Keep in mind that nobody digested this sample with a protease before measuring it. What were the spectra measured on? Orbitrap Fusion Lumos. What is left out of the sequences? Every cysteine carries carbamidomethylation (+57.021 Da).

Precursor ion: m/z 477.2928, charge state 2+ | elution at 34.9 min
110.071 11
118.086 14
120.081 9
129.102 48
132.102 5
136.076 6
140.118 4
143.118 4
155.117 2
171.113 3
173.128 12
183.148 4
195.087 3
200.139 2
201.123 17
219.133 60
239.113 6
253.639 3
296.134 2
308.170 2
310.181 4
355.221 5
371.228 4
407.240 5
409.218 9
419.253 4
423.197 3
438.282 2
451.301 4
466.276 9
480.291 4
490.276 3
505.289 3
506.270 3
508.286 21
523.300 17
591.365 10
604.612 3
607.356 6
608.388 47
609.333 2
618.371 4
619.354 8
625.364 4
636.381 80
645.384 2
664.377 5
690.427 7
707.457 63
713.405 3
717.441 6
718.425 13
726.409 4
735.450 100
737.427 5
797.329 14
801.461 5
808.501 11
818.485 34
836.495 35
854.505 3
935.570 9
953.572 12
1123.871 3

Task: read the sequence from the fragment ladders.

The 2+ precursor at m/z 477.2928 corresponds to a neutral mass of 952.571 Da.

y ladder (C-terminus first), start = water + proton (19.018):
y1 118.086: +99.068 = V
y2 219.133: +101.047 = T
y? 625.364: +406.231 = an unread stretch
y? 726.409: +101.045 = T
Subtract the last y ion from the whole peptide (MH+): 227.17 = perhaps K + V (order unknown)

b-ion series, N-terminus onward, starting at 1.007 (a proton):
b? 466.276: +465.269 = an unread stretch
b? 523.300: +57.024 = G
b? 636.381: +113.081 = L/I
b? 735.450: +99.069 = V
b? 836.495: +101.045 = T
The last b ion falls 99.07 short of MH+ minus water, which corresponds to V

From b 466.276, y 625.364 and the neutral mass: 137.05 = H

Result: <gap 227.17>THGLVTV, incomplete where a mass is shown. L = Leu or Ile.

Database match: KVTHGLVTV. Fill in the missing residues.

- KV: calculated 227.163, observed 227.17
Its calculated mass is 952.571 Da, and the precursor gives 952.571.

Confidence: highly likely, 95%
Peak assignments: immonium H = 110.071, y1 = 118.086, int GL-CO = 143.118, int GL = 171.113, int HG = 195.087, y2-H2O = 201.123, y2 = 219.133, int TH = 239.113, b5-NH3++ = 253.639, int THG = 296.134, int HGL = 308.170, b6-NH3++ = 310.181, int GLVT = 371.228, int HGLV = 407.240, int THGL = 409.218, a4 = 438.282, b4 = 466.276, b5-H2O = 505.289, b5-NH3 = 506.270, b5 = 523.300, y6-H2O = 607.356, a6 = 608.388, b6-H2O = 618.371, b6-NH3 = 619.354, y6 = 625.364, b6 = 636.381, a7 = 707.457, b7-H2O = 717.441, b7-NH3 = 718.425, y7 = 726.409, b7 = 735.450, a8 = 808.501, b8-H2O = 818.485, b8 = 836.495, parent = 953.572